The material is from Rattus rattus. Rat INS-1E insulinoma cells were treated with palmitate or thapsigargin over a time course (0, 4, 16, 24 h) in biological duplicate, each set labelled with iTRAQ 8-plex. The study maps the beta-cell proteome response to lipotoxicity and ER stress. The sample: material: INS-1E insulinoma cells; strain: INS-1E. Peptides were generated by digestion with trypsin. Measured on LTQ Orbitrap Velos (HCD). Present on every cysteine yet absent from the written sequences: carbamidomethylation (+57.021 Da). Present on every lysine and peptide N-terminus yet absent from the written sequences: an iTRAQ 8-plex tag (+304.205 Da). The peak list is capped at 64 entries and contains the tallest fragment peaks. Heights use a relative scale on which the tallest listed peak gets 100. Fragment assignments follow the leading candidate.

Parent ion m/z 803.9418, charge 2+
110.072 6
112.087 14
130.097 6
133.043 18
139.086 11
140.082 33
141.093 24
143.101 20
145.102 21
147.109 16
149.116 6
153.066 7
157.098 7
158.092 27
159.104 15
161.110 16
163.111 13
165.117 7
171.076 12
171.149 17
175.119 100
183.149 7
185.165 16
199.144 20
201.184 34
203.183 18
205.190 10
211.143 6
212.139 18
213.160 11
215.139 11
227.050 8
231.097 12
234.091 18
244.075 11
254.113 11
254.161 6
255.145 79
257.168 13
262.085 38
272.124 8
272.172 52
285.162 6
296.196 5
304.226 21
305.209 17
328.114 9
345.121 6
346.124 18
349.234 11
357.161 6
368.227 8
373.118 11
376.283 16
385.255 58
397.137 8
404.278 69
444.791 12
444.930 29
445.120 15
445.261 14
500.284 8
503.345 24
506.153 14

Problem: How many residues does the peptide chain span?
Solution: The peptide is 11 residues long.

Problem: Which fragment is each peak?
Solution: 175.119 is y1 +R; 272.172 is y2 +P; 385.255 is y3 +L; 500.284 is y4 +D; 404.278 is b1 +V; 503.345 is b2 +V; 158.092 is y1-NH3; 254.161 is y2-H2O; 255.145 is y2-NH3; 368.227 is y3-NH3; 376.283 is a1; 328.114 is internal TED-H2O; 346.124 is internal TED; 506.153 is internal CTED; 112.087 is R-NH3 immonium; 133.043 is C(cam) immonium; 305.209 is cleaved tag

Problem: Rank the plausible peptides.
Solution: VVITCTEDLPR
Confidence: 99%

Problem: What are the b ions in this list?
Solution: b1 and b2.

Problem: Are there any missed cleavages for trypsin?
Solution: The peptide contains none.

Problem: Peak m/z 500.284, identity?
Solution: m/z 500.284 is identified as y4, representing the last 4 residues (DLPR), charge 1+.

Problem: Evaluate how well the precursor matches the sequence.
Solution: The theoretical value, m/z 803.9424, yields a relative error of -0.8 ppm.